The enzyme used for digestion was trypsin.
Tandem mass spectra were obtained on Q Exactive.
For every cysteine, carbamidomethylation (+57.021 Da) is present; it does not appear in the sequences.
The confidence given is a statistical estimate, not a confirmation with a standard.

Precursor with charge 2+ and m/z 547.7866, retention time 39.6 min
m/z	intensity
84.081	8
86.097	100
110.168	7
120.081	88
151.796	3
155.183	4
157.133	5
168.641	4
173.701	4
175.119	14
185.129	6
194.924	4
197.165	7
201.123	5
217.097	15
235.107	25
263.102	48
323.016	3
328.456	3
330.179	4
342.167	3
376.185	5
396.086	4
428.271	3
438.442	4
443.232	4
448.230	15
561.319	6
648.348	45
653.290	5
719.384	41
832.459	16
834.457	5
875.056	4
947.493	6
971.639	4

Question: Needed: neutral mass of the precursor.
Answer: 1093.559 Da, found by subtracting 1.00728 from the m/z and multiplying the difference by 2.

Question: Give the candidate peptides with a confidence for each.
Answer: FDLASILCR, secure, 99%

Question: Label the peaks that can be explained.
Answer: 86.097 = imm(L/I) | 120.081 = imm(F) | 157.133 = internal-LA-CO | 175.119 = y1 | 185.129 = internal-LA | 201.123 = internal-SI | 235.107 = a2 | 263.102 = b2 | 376.185 = b3 | 448.230 = y3 | 561.319 = y4 | 648.348 = y5 | 719.384 = y6 | 832.459 = y7 | 947.493 = y8

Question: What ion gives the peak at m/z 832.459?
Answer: The peak at m/z 832.459 is assigned to y7, which represents the last 7 residues (LASILCR), charge 1+.

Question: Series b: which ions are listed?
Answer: b2 and b3.

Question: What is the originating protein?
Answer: isoamylase (GSMUA_232730.1, A0A8D7F077, Musa acuminata), residues 454 to 462 (other genes whose proteins hold it: 3).